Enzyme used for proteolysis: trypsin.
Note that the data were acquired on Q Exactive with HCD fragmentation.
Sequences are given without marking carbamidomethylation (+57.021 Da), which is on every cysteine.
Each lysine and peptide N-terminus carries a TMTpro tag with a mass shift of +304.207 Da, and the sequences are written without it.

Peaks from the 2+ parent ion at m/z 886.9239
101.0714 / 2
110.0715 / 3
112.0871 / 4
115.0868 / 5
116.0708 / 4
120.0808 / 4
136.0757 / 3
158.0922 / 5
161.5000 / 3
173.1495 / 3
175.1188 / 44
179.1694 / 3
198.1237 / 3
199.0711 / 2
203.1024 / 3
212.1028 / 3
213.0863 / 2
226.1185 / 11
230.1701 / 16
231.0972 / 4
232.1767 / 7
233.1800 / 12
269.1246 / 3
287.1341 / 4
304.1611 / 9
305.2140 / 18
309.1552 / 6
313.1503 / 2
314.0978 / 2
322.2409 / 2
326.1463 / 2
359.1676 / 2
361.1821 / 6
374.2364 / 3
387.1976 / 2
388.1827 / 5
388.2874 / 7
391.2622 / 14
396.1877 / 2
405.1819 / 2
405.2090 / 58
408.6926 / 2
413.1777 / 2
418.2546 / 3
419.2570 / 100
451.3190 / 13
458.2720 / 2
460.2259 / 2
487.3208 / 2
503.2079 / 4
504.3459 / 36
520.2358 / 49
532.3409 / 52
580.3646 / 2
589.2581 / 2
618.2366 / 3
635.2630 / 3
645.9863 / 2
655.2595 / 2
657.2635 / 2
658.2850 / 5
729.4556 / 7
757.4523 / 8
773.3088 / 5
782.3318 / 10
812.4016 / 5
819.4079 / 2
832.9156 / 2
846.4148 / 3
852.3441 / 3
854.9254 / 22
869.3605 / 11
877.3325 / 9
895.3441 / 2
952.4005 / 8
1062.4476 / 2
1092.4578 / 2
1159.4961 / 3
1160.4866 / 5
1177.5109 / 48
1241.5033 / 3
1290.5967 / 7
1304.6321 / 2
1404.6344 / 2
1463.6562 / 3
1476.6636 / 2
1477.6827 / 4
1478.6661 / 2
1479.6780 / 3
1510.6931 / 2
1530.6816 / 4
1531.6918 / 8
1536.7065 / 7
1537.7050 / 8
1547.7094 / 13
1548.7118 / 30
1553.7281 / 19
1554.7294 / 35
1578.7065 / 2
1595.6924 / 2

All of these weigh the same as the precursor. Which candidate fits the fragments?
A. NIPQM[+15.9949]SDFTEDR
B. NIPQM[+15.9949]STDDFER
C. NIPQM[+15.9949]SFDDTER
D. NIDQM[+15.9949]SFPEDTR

The answer is NIPQM[+15.9949]SFDDTER, option C. The counts of b and y ions that match are 8 for A, 8 for B, 11 for C and 5 for D.

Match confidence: 0.99
Peaks accounted for:
175.1188 → y1
304.1611 → y2
405.2090 → y3
520.2358 → y4
635.2630 → y5
782.3318 → y6
869.3605 → y7
1241.5033 → y10
419.2570 → b1
532.3409 → b2
757.4523 → b4
158.0922 → y1-NH3
287.1341 → y2-NH3
387.1976 → y3-H2O
388.1827 → y3-NH3
503.2079 → y4-NH3
618.2366 → y5-NH3
852.3441 → y7-NH3
952.4005 → y8-CH4SO
1177.5109 → y10-CH4SO
1290.5967 → y11-CH4SO
391.2622 → a1
504.3459 → a2
729.4556 → a4
854.9254 → precursor-CH4SO++
198.1237 → int. PQ-CO
203.1024 → int. TE-CO
213.0863 → int. TE-H2O
226.1185 → int. PQ
231.0972 → int. TE
101.0714 → imm(Q)
112.0871 → imm(R-NH3)
120.0808 → imm(F)
305.2140 → intact tag